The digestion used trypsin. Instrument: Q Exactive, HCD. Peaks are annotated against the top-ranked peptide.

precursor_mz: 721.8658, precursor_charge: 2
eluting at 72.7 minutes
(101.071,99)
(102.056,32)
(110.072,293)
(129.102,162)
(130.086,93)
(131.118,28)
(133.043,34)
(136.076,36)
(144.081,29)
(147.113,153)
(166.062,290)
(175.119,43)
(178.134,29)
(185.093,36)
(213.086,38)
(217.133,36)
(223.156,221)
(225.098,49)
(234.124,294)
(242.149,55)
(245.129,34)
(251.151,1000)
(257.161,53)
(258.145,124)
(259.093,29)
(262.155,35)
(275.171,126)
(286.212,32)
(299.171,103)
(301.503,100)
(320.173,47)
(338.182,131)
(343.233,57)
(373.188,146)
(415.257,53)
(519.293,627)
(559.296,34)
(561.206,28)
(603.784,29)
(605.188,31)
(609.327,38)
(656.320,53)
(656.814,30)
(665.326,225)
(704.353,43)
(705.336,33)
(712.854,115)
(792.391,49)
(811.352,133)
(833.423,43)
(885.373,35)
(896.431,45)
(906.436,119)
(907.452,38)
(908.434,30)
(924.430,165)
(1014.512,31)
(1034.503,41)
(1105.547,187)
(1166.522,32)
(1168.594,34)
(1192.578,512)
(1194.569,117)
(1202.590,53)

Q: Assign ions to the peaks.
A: y1 147.11, y2 275.17, y4 519.29, y8 1034.50, y9 1105.55, y10 1192.58, y11²⁺ 665.33, b2 251.15, b3 338.18, b7 811.35, b8 924.43, y1-H2O 129.10, y1-NH3 130.09, y2-H2O 257.16, y2-NH3 258.15, y11-H2O²⁺ 656.32, y11-NH3²⁺ 656.81, b3-H2O 320.17, a2 223.16, prec-H2O²⁺ 712.85, internal-PF-CO 217.13, internal-HS 225.10, internal-PF 245.13, internal-PFQ 373.19, imm(Q) 101.07, imm(H) 110.07, imm(C(cam)) 133.04

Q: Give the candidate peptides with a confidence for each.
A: LHSAQNC(cam)LPFQK
Confidence: almost certain, 99%

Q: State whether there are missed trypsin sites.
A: No missed sites.

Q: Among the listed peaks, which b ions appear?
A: b2, b3, b7 and b8.